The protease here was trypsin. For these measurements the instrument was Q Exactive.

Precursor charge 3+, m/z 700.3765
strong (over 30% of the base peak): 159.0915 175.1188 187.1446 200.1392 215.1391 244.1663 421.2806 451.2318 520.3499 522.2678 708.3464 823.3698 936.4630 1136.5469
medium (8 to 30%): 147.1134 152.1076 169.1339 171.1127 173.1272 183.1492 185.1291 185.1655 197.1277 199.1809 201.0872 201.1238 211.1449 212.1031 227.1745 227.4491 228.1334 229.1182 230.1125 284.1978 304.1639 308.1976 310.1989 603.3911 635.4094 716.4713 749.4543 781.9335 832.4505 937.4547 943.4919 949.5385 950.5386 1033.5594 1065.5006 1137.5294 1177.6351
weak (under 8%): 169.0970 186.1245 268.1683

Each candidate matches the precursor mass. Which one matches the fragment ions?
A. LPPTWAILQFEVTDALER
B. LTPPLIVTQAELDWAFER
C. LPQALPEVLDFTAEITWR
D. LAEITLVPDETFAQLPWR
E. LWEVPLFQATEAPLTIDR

B. b and y ions with a match: 4 for A, 11 for B, 2 for C, 2 for D and 1 for E.

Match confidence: firm, 99%
What each peak is:
- 159.0915: W immonium
- 173.1272: internal-VT-CO
- 175.1188: y1
- 183.1492: internal-PL-CO
- 187.1446: a2
- 197.1277: b2-H2O
- 199.1809: internal-LI-CO
- 201.0872: internal-AE
- 201.1238: internal-VT
- 211.1449: internal-PL
- 212.1031: internal-TQ-H2O
- 215.1391: b2
- 227.1745: internal-LI
- 229.1182: internal-LD
- 230.1125: internal-TQ
- 284.1978: a3
- 304.1639: y2
- 308.1976: internal-PPL
- 421.2806: internal-PPLI
- 451.2318: y3
- 520.3499: internal-PPLIV
- 522.2678: y4
- 635.4094: b6
- 708.3464: y5
- 716.4713: b7-H2O
- 823.3698: y6
- 936.4630: y7
- 1065.5006: y8
- 1136.5469: y9